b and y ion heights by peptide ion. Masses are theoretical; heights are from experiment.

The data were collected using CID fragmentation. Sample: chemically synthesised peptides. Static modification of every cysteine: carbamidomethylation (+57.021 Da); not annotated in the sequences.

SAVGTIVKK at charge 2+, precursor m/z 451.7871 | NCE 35
147.113 64 y1
159.076 156 b2
244.184 9 y4++
258.145 103 b3
275.208 60 y2
294.708 15 y5++
315.166 28 b4
323.218 26 y6++
372.753 999 y7++
374.276 135 y3
378.734 8 b8++
408.271 152 y8++
416.214 30 b5
487.360 125 y4
529.298 39 b6
588.408 124 y5
628.366 67 b7
645.429 842 y6
744.498 418 y7
756.461 41 b8
815.535 5 y8

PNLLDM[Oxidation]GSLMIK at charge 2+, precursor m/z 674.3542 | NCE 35
212.103 262 b2
260.197 84 y2
325.187 462 b3
391.237 70 y3
398.209 13 y7++
438.271 191 b4
504.321 53 y4
512.264 25 y9++
553.298 641 b5
568.806 45 y10++
591.353 86 y5
625.828 93 y11++
648.375 175 y6
700.333 35 b6
757.355 27 b7
795.410 806 y7
844.387 29 b8
910.437 999 y8
957.471 68 b9
1023.521 577 y9
1088.511 140 b10
1136.605 407 y10
1201.596 147 b11
1250.648 69 y11

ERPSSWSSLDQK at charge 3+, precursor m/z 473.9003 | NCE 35
138.089 2 y2++
147.113 28 y1
192.106 3 b3++
235.622 32 b4++
252.145 11 y4++
275.171 248 y2
279.138 25 b5++
286.151 73 b2
295.661 219 y5++
339.177 568 y6++
372.177 775 b6++
383.204 25 b3
390.198 438 y3
415.693 841 b7++
432.217 299 y7++
459.209 314 b8++
475.733 4 y8++
503.282 391 y4
515.751 304 b9++
519.249 29 y9++
557.268 197 b5
567.775 67 y10++
573.265 326 b10++
590.314 750 y5
637.294 789 b11++
645.826 99 y11++
677.346 999 y6
743.347 309 b6
830.379 106 b7
863.426 22 y7
917.411 10 b8

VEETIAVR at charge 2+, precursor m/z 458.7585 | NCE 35
175.119 63 y1
229.118 408 b2
274.187 67 y2
280.182 3 y5++
344.703 9 y6++
345.224 302 y3
358.161 100 b3
409.224 24 y7++
559.356 236 y5
572.293 103 b5
643.330 32 b6
688.399 999 y6
742.398 35 b7
817.441 68 y7

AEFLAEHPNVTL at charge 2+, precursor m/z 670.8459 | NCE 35
201.087 43 b2
233.150 242 y2
332.218 26 y3
348.155 154 b3
405.211 3 y7++
446.261 7 y4
448.219 10 b8++
461.239 110 b4
497.272 22 y9++
505.241 89 b9++
532.277 162 b5
543.314 105 y5
554.775 102 b10++
570.806 256 y10++
605.299 999 b11++
635.327 65 y11++
661.319 727 b6
680.373 83 y6
798.378 126 b7
809.415 155 y7
880.452 272 y8
895.431 2 b8
993.536 81 y9
1009.474 66 b9
1108.542 589 b10
1140.605 70 y10
1209.590 42 b11

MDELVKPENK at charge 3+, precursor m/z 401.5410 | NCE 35
131.081 3 y2++
147.113 13 y1
244.129 46 y4++
247.075 91 b2
261.156 109 y2
308.177 39 y5++
357.711 110 y6++
376.117 37 b3
390.198 68 y3
407.212 4 b7++
414.253 57 y7++
471.734 52 b8++
478.774 378 y8++
487.251 125 y4
489.201 43 b4
528.755 34 b9++
536.288 999 y9++
588.270 42 b5
615.346 24 y5
714.414 15 y6
716.365 5 b6
813.417 2 b7
827.499 3 y7
942.460 1 b8

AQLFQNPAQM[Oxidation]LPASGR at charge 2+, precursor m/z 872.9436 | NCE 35
313.187 67 b3
319.172 52 y3
390.210 60 y4
460.255 85 b4
487.262 999 y5
522.269 10 y10++
579.290 9 y11++
588.314 103 b5
600.346 270 y6
643.320 43 y12++
702.357 244 b6
716.854 259 y13++
747.382 160 y7
773.396 236 y14++
799.410 71 b7
837.425 37 y15++
875.440 8 y8
946.477 62 y9
998.505 101 b9
1043.530 905 y10
1145.541 148 b10
1157.573 629 y11
1258.625 797 b11
1285.632 234 y12
1355.678 20 b12
1426.715 96 b13
1432.700 75 y13
1513.747 98 b14
1545.784 35 y14
1570.768 38 b15

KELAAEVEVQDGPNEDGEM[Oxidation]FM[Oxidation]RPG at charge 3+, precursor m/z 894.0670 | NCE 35
257.155 1 b5++
258.145 1 b2
312.152 16 y5++
329.193 64 y3
371.211 21 b7++
371.229 21 b3
435.732 7 b8++
442.266 29 b4
450.191 13 y7++
476.229 45 y4
485.266 18 b9++
513.303 56 b5
536.215 37 y9++
549.295 9 b10++
623.297 78 y5
635.320 27 b12++
642.346 73 b6
657.758 24 y11++
706.284 134 y12++
734.795 109 y13++
740.868 104 b14++
741.414 159 b7
770.332 80 y6
792.309 96 y14++
805.389 96 b15++
856.338 999 y15++
862.902 311 b16++
870.457 81 b8
899.375 72 y7
955.934 32 b18++
956.396 102 y8
969.525 125 b9
970.393 117 y17++
1019.928 42 y18++
1071.423 111 y9
1084.449 28 y19++
1097.584 91 b10
1102.986 33 b20++
1119.968 21 y20++
1155.486 15 y21++
1176.504 113 b21++
1200.466 44 y10
1212.611 110 b11
1254.554 223 b22++
1269.632 57 b12
1276.549 19 y23++
1314.509 18 y11
1366.685 4 b13
1411.562 27 y12
1468.583 21 y13
1480.728 10 b14
1583.610 21 y14
1609.770 4 b15
1711.669 2 y15
1724.797 7 b16
1939.780 2 y17

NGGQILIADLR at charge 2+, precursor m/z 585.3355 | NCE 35
172.072 26 b2
175.119 47 y1
229.093 76 b3
288.203 461 y2
294.179 5 y5++
357.152 235 b4
403.230 261 y3
407.263 8 y7++
470.236 413 b5
471.293 101 y8++
474.267 666 y4
499.803 143 y9++
528.314 63 y10++
587.351 1 y5
696.404 270 b7
700.435 999 y6
767.441 124 b8
813.519 536 y7
882.468 159 b9
941.578 93 y8
995.552 44 b10
998.599 58 y9
1055.621 11 y10

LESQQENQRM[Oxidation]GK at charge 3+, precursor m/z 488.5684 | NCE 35
147.113 1 y1
176.088 1 y3++
204.134 1 y2
243.134 102 b2
318.168 2 y5++
330.166 7 b3
351.170 1 y3
375.190 9 y6++
439.711 16 y7++
458.225 5 b4
503.740 24 y8++
507.271 3 y4
567.770 29 y9++
586.283 4 b5
611.286 999 y10++
630.786 2 b10++
635.329 2 y5
659.296 4 b11++
675.807 128 y11++
715.326 1 b6
749.372 2 y6
829.369 1 b7
878.415 1 y7
1006.473 1 y8

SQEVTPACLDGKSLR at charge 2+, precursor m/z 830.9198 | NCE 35
288.203 6 y2
345.140 95 b3
375.235 46 y3
444.209 49 b4
474.750 14 y8++
503.330 7 y4
510.269 30 y9++
545.257 73 b5
558.795 120 y10++
560.352 207 y5
609.319 93 y11++
642.309 5 b6
658.853 89 y12++
675.378 56 y6
687.322 2 b13++
713.346 14 b7
723.375 164 y13++
787.404 24 y14++
788.462 60 y7
873.377 13 b8
948.493 71 y8
986.461 18 b9
1019.530 35 y9
1101.488 55 b10
1116.583 999 y10
1158.510 5 b11
1217.631 361 y11
1286.604 17 b12
1316.699 53 y12
1373.637 8 b13
1445.742 37 y13
1486.721 17 b14

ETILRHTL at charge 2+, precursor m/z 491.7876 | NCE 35
231.098 166 b2
233.150 549 y2
263.658 12 y4++
307.187 6 b5++
320.200 110 y5++
344.182 159 b3
370.208 248 y3
375.716 344 b6++
376.742 809 y6++
457.266 58 b4
526.310 838 y4
613.367 315 b5
639.394 999 y5
750.426 744 b6
752.478 562 y6
851.473 77 b7
853.525 32 y7

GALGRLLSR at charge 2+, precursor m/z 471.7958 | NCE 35
175.119 555 y1
228.140 39 b5++
242.150 123 b3
262.151 381 y2
299.171 106 b4
322.714 67 y5++
341.224 40 b7++
351.224 129 y6++
375.235 469 y3
407.767 992 y7++
443.285 299 y8++
455.272 597 b5
488.319 977 y4
568.357 237 b6
644.420 30 y5
681.441 846 b7
701.442 115 y6
768.473 999 b8
814.526 88 y7

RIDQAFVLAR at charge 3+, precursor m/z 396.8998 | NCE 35
123.582 1 y2++
175.119 104 y1
180.124 27 y3++
193.113 36 b3++
229.658 168 y4++
246.156 205 y2
257.143 70 b4++
270.192 26 b2
292.661 430 b5++
303.192 572 y5++
338.711 71 y6++
359.240 838 y3
366.195 684 b6++
385.219 565 b3
415.730 915 b7++
458.309 999 y4
460.253 68 y8++
472.272 270 b8++
507.790 96 b9++
513.278 241 b4
584.315 714 b5
605.377 385 y5
676.414 14 y6
731.383 240 b6
830.452 38 b7